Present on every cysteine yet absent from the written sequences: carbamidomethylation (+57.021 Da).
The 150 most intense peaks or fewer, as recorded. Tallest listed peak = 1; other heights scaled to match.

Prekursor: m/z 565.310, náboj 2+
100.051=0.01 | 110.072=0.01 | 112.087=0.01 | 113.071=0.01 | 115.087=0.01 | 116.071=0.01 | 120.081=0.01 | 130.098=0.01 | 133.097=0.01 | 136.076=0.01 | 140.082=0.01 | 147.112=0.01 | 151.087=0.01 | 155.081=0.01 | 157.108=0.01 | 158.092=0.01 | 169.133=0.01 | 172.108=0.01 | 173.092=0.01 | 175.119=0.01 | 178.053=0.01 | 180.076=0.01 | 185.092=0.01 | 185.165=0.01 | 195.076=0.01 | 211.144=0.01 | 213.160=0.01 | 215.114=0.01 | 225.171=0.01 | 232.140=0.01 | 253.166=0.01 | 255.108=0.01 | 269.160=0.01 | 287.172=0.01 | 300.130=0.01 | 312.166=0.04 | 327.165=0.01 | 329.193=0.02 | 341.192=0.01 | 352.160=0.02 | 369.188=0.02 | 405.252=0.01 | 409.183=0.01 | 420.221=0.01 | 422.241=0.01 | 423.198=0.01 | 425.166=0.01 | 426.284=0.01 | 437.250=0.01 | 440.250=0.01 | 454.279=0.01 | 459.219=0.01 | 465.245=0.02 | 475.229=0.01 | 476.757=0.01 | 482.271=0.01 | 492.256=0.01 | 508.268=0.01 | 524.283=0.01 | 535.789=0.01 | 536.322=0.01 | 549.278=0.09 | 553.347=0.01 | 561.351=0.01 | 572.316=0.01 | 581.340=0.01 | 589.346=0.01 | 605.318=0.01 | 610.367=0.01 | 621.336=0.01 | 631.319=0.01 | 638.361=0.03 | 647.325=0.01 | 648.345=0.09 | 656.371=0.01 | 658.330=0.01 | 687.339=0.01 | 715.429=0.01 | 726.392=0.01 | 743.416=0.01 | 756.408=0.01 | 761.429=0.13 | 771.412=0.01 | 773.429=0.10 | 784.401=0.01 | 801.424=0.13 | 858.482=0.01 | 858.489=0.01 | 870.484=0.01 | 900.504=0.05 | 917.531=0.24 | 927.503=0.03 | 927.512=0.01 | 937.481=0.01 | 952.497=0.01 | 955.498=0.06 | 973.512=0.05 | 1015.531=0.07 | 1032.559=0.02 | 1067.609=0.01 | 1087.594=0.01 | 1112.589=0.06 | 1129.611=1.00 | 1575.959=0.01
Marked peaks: 175.119 [y1 +R] | 232.140 [y2 +G] | 329.193 [y3 +P] | 492.256 [y4 +Y] | 549.278 [y5 +G] | 648.345 [y6 +V] | 761.429 [y7 +L] | 917.531 [y8 +R] | 1032.559 [y9 +D] | 369.188 [b3 +PDR] | 482.271 [b4 +L] | 581.340 [b5 +V] | 638.361 [b6 +G] | 801.424 [b7 +Y] | 955.498 [b9 +PG] | 157.108 [y1-H2O] | 158.092 [y1-NH3] | 215.114 [y2-NH3] | 312.166 [y3-NH3] | 475.229 [y4-NH3] | 631.319 [y6-NH3] | 900.504 [y8-NH3] | 1015.531 [y9-NH3] | 508.268 [y9-NH3 2+] | 195.076 [b2-H2O] | 352.160 [b3-NH3] | 465.245 [b4-NH3] | 621.336 [b6-NH3] | 784.401 [b7-NH3] | 937.481 [b9-H2O] | 185.092 [a2] | 341.192 [a3] | 454.279 [a4] | 553.347 [a5] | 610.367 [a6] | 773.429 [a7] | 927.503 [a9] | 1129.611 [prec] | 155.081 [internal PG] | 185.165 [internal LV-CO] | 213.160 [internal LV] | 426.284 [internal RLVG] | 112.087 [Imm-R-NH3] | 136.076 [Imm-Y]
Best match: PDRLVGYPGR
Estimated confidence: confident
Modified residues: none; Elemental formula: C50H80N16O14; Matched intensity: 89%; Source protein: Exostosin-2 (EXT2, Q93063); Location: 560-569; Peptide ends: one end was not made by the enzyme; Residues whose order the peaks leave open: none

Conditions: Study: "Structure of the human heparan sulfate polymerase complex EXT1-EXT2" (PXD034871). This one is from Homo sapiens. Digestion: trypsin. Note that the instrument was Q Exactive.